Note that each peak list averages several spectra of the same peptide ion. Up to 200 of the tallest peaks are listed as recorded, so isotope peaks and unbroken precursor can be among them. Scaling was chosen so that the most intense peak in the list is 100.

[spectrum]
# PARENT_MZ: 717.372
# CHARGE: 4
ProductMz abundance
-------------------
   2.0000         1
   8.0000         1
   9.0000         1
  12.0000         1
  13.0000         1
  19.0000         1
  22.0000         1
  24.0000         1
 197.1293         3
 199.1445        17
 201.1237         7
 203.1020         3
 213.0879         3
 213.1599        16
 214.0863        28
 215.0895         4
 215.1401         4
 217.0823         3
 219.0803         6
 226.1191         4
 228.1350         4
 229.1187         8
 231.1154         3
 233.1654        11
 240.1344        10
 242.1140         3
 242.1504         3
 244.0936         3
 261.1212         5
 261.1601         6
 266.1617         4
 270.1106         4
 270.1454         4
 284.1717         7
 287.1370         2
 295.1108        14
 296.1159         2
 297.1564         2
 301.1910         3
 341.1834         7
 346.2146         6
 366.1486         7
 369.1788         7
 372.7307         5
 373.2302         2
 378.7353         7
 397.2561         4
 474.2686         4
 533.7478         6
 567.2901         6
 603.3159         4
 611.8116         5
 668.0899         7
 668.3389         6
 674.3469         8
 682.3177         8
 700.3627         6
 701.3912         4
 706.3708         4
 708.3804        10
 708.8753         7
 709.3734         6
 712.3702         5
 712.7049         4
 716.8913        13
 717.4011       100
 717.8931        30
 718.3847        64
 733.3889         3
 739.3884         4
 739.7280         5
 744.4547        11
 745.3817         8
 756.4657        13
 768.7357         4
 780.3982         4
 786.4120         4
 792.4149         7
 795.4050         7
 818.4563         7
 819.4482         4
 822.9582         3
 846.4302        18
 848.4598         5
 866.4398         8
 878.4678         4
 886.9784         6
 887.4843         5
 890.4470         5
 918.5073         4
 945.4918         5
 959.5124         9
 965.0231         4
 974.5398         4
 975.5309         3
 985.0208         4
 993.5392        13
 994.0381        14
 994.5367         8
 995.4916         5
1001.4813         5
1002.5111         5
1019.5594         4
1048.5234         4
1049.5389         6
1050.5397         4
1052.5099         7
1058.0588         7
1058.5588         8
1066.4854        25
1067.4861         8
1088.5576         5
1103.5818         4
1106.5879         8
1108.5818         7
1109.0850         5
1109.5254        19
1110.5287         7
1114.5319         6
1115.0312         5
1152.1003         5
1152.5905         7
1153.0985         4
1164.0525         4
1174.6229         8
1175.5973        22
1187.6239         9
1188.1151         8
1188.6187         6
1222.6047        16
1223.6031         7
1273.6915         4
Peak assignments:
284.17,y2
397.26,y3
744.45,y6
372.73,y6^2
974.54,y8
1103.58,y9
1174.62,y10
1273.69,y11
701.39,y12^2
886.98,y15^2
965.02,y17^2
993.54,y18^2
1058.06,y19^2
1108.58,y20^2
739.39,y20^3
1152.10,y21^2
1187.62,y22^2
199.14,b2
346.21,b3
266.16,y2-H2O
878.47,y15-NH3^2
985.02,y18-NH3^2
1049.54,y19-NH3^2
244.09,int(EGG)
366.15,int(FM(ox)A)
373.23,y6^2+i
739.73,y20^3+i
887.48,y15^2+i
975.53,y8+i
994.04,y18^2+i
994.54,y18^2+2i
1058.56,y19^2+i
1109.09,y20^2+i
1152.59,y21^2+i
1153.10,y21^2+2i
1188.12,y22^2+i
1188.62,y22^2+2i
Possible peptides:
  VVFM(ox)ASTEGGVEIEKVAEETPHLIHK (firm)
PTMs: oxidation on M4; Molecular formula: C127H204N32O41S; Calculated monoisotopic mass: 2865.4582 Da; Bond coverage: 17 of 25; Protein's organism: Escherichia coli; Order not fixed by the main ion series: G10-V11, E12-E14, E19-T20, P21-L23, H25-K26

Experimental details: Sample source (organism): Escherichia coli. The data were collected using HCD fragmentation.